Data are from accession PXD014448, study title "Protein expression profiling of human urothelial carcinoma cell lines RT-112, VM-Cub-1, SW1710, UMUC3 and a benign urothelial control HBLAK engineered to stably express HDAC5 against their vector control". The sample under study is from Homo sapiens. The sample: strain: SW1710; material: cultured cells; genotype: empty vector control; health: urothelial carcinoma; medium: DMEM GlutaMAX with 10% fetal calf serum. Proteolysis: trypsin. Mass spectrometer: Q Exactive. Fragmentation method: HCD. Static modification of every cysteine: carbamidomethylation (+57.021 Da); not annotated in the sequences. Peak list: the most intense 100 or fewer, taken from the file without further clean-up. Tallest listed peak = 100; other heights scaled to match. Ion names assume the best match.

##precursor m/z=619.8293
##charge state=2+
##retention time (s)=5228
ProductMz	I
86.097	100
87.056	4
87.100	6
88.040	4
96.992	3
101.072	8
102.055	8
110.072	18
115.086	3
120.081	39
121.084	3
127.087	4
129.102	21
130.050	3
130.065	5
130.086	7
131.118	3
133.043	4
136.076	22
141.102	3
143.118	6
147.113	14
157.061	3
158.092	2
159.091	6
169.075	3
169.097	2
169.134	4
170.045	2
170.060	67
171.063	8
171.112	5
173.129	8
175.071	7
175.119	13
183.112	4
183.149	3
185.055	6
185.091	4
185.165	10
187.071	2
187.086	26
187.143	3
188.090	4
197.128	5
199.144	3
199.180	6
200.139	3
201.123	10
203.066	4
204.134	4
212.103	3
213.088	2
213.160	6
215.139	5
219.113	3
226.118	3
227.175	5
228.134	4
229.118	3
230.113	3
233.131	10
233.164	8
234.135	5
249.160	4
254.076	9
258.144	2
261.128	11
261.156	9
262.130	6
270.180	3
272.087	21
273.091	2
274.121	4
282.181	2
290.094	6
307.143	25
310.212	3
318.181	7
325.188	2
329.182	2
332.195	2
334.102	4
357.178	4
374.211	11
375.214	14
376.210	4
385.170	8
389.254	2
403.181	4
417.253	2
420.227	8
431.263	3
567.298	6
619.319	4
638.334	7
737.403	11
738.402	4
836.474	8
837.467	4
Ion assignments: 147.113 is y1+ +K; 307.143 is y2+ +C; 420.227 is y3+ +I; 567.298 is y4+ +F; 638.334 is y5+ +A; 737.403 is y6+ +V; 836.474 is y7+ +V; 203.066 is b2+ +DS; 290.094 is b3+ +S; 403.181 is b4+ +L; 129.102 is y1-H2O+; 130.086 is y1-NH3+; 185.055 is b2-H2O+; 272.087 is b3-H2O+; 385.170 is b4-H2O+; 88.040 is a1+; 175.071 is a2+; 270.180 is internal VVA; 318.181 is internal VAF; 332.195 is internal AFI; 431.263 is internal VAFI; 86.097 is immonium L/I; 120.081 is immonium F; 133.043 is immonium C(cam); 87.100 is immonium L/I M+1; 121.084 is immonium F M+1; 273.091 is b3-H2O+ M+1; 738.402 is y6+ M+1
Best match: DSSLVVAFICK
Posterior probability: 0.99
Modifications: only the fixed ones
Molecular formula: C55H91N13O17S
Calculated mass: 1237.6377 Da
Error: +5.2 ppm
Matched intensity: 43%
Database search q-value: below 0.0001
Protein: Zinc phosphodiesterase ELAC protein 2 (ELAC2, Q9BQ52)
Observed mass: 1237.644 Da